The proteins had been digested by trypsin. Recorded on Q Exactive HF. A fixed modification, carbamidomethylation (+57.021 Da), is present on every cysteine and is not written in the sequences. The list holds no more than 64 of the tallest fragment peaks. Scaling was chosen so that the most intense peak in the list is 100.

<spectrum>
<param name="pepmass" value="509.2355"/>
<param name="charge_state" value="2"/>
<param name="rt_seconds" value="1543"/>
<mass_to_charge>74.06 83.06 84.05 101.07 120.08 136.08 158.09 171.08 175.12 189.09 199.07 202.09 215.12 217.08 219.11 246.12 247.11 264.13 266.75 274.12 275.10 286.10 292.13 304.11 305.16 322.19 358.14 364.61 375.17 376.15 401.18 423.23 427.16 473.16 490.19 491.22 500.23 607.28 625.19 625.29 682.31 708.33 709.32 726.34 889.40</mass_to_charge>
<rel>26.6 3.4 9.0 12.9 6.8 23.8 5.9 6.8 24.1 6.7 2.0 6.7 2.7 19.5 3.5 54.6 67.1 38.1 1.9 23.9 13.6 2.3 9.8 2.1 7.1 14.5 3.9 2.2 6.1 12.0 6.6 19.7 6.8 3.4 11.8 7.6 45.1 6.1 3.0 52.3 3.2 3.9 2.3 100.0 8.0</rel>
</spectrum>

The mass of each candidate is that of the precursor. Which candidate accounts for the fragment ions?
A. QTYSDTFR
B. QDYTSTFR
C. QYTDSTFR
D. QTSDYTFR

Answer C: QYTDSTFR. Number of matched b and y ions: 5 for A, 4 for B, 7 for C and 4 for D.

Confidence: almost certain
Peak assignments:
mz,ion
726.34,y6+
625.29,y5+
500.23,precursor-H2O++
264.13,a2+
74.06,imm(T)
175.12,y1+
274.12,b2-H2O+
136.08,imm(Y)
423.23,y3+
217.08,internal TD
322.19,y2+
275.10,b2-NH3+
101.07,a1+
376.15,b3-NH3+
490.19,b4-H2O+
292.13,b2+
84.05,imm(Q-NH3)
889.40,y7+
305.16,y2-NH3+
171.08,internal ST-H2O
120.08,imm(F)
189.09,internal ST
375.17,b3-H2O+
607.28,y5-H2O+
158.09,y1-NH3+
708.33,y6-H2O+
286.10,internal TDS-H2O
304.11,internal TDS
199.07,internal TD-H2O